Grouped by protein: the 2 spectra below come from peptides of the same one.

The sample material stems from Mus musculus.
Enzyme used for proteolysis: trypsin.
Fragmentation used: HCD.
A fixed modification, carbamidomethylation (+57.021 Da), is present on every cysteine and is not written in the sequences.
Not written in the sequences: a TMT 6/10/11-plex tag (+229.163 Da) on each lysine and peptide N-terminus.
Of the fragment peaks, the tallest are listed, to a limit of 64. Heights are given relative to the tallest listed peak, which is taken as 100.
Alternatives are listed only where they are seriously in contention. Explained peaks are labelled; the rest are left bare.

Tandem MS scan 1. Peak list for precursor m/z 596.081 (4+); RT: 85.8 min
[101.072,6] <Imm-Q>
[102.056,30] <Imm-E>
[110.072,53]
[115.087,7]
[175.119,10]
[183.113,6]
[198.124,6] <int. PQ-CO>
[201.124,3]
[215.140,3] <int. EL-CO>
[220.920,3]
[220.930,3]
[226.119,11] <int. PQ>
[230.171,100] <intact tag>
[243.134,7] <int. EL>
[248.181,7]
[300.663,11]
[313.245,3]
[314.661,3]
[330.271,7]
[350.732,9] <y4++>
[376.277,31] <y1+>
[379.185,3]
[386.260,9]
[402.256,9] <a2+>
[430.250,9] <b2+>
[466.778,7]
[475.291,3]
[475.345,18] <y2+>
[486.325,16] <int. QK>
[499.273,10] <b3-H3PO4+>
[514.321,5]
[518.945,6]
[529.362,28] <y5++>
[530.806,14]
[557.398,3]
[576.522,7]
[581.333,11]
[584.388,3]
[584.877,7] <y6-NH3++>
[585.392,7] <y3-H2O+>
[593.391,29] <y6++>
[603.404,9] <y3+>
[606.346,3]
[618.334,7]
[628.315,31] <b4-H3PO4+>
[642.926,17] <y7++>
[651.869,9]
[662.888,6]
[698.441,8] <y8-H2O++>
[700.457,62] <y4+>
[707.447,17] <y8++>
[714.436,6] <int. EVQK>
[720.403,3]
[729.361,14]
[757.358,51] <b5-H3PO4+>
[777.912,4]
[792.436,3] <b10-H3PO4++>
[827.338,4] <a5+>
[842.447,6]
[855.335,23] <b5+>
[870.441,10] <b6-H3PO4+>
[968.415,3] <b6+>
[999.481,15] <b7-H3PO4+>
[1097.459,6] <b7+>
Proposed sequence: AES(ph)EELEVQKPQVK
Conf.: high

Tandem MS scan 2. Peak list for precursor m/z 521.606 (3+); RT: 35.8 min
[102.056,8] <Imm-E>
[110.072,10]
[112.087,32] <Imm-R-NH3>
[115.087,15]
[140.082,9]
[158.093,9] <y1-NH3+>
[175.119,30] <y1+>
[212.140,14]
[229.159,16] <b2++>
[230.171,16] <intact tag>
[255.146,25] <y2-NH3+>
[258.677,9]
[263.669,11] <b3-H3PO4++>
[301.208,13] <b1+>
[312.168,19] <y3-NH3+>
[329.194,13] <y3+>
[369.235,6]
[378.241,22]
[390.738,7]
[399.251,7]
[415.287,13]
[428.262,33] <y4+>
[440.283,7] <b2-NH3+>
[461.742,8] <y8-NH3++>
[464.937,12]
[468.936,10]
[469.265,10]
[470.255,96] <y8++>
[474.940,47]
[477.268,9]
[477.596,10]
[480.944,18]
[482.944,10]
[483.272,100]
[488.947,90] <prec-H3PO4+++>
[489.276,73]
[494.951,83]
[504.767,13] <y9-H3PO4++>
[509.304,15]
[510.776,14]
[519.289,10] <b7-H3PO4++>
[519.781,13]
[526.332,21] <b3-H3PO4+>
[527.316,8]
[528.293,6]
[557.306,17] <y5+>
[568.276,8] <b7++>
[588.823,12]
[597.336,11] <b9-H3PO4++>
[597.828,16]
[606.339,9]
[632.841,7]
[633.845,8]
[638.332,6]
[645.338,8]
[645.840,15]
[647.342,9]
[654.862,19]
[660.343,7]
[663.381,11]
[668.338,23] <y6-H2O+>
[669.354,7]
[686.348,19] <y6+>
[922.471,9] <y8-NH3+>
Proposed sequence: ARS(ph)PREEVGPR
Conf.: high

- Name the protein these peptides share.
  SRC kinase signaling inhibitor 1 (Srcin1, Q9QWI6).

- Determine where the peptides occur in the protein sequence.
  ARSPREEVGPR (23-33), AESEELEVQKPQVK (1108-1121).

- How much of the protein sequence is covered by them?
  2% of the sequence (25 out of 1250 residues).